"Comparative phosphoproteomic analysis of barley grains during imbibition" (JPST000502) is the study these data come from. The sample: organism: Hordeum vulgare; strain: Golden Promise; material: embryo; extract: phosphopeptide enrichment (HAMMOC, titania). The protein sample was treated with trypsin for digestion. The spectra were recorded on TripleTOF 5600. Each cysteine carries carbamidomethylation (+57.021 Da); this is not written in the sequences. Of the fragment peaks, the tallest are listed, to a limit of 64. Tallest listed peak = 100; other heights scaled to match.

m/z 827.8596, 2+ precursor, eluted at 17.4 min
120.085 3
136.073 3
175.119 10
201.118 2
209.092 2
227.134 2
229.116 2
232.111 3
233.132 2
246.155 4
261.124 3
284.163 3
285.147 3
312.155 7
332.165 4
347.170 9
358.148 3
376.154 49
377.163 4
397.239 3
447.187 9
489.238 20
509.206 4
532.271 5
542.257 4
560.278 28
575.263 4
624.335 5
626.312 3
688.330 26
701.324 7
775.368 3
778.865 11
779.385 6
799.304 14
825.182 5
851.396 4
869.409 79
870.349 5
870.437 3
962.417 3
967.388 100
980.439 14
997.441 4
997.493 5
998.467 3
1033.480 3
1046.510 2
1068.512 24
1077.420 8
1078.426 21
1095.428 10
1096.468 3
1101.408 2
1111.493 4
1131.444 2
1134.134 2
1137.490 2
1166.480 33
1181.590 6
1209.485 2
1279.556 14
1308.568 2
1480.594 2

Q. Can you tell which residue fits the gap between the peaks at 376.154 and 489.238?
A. The two peaks differ by 113.084; this matches leucine or isoleucine (L/I), residue mass 113.084.

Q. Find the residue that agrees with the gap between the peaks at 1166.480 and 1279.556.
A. A difference of 113.076 is observed; it matches leucine or isoleucine (L/I), residue mass 113.084.

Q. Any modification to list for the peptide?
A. Yes, namely oxidation on M3 and phosphorylation on S10.

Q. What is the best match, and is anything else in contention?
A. DLM(ox)IAQPAGS(ph)EVGDR
Match confidence: 0.99

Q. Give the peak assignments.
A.
ion	m/z
y1	175.119
y3	347.170
y7	799.304
y8	870.349
y9	967.388
y10	1095.428
y11	1166.480
y12	1279.556
b2	229.116
b3	376.154
b4	489.238
b5	560.278
b6	688.330
b11	1209.485
b12	1308.568
b14	1480.594
y7-98	701.324
y9-98	869.409
y10-18	1077.420
y10-17	1078.426
y11-98	1068.512
y12-98	1181.590
b3-64	312.155
b3-18	358.148
b5-18	542.257
b6-64	624.335
b11-98	1111.493
p-98(2+)	778.865
internal-LM(ox)-28	233.132
internal-LM(ox)	261.124
internal-M(ox)IA	332.165

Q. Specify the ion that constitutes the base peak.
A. That's y9 at m/z 967.388, in other words the last 9 residues (PAGSEVGDR), charge 1+.

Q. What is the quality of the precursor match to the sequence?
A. The mass error is -1.4 ppm, as the calculated m/z is 827.8608.